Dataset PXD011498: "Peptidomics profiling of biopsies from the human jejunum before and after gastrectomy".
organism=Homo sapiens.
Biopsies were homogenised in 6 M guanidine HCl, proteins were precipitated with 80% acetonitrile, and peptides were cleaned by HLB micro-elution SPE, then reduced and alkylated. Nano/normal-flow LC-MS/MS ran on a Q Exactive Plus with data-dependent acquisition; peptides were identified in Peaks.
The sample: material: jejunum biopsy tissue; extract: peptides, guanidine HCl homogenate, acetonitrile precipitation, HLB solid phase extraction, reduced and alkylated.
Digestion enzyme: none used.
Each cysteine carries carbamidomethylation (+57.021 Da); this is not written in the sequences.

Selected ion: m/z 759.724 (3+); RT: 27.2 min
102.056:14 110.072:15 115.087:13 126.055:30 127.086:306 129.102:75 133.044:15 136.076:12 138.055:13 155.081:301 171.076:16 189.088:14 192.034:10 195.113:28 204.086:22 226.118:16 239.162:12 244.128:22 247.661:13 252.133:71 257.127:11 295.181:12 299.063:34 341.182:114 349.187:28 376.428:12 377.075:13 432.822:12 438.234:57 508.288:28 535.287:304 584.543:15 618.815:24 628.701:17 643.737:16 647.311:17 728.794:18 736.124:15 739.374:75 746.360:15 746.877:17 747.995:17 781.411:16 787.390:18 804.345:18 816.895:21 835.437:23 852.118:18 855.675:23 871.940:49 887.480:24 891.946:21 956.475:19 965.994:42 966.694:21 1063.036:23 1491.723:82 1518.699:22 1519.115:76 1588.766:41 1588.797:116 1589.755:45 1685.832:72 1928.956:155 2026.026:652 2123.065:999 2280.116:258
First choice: GPPPPQGKPQGPPQQGGHPPPPQ
Probability: 90%
Molecular formula: C102H153N31O29
Calculated monoisotopic mass: 2276.1450 Da
Explained intensity: 70%
Backbone bonds with an ion: 8 of 22
From protein: Salivary acidic proline-rich phosphoprotein 1/2 (PRH1, P02810)
Organism: Homo sapiens
Precursor neutral mass: 2276.150 Da
Labelled peaks:
- y21, 2123.065
- y20, 2026.026
- a2, 127.086
- y5, 535.287
- b2, 155.081
- y19, 1928.956
- b17-NH3, 1588.797
- y3, 341.182
- b3, 252.133
- y4, 438.234
- b18^2, 871.940
- b4, 349.187
- internal PPQGK, 508.288
- internal PP, 195.113
- y12^2, 618.815
- y2, 244.128
- y19-NH3^2, 956.475
- y2-H2O, 226.118
- immonium H, 110.072
- internal QQ, 257.127